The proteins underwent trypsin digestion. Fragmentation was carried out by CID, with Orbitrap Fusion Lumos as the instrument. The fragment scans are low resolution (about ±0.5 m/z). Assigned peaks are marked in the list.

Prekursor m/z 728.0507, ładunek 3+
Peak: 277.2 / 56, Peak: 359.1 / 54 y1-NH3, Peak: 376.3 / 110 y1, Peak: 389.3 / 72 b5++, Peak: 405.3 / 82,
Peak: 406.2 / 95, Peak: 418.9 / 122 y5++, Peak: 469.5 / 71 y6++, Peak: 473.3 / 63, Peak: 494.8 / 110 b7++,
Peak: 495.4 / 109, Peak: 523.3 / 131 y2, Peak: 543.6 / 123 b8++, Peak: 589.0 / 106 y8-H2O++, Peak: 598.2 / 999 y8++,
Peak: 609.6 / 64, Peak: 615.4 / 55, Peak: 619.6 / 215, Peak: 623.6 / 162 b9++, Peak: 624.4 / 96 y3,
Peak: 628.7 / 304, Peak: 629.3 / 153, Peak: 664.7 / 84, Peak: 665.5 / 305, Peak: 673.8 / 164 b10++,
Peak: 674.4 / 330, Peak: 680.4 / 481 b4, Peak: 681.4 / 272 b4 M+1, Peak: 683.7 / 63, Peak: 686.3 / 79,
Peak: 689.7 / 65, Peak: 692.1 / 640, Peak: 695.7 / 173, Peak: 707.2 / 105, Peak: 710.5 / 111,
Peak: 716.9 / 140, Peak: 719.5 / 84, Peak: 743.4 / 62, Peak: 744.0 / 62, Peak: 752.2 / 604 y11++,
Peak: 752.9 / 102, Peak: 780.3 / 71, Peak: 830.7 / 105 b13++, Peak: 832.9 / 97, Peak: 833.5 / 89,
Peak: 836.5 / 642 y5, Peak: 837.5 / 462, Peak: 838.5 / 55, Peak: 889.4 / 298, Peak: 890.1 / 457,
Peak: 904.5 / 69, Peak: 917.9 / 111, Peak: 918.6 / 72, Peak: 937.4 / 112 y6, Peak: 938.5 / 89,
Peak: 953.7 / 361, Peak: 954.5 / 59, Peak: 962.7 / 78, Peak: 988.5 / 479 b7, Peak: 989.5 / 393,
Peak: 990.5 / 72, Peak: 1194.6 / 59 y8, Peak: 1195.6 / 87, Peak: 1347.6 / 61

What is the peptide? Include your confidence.
[TMT6plex]-HAELPPNPC[Carbamidomethyl]TPDTFK[TMT6plex] (99%)

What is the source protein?
Cell division cycle-associated protein 2 (CDCA2, Q69YH5), residues 38 to 52.

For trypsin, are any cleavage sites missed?
No, none.

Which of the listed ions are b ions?
b4, b5, b7, b8, b9, b10 and b13.

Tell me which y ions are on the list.
y1, y2, y3, y5, y6, y8 and y11.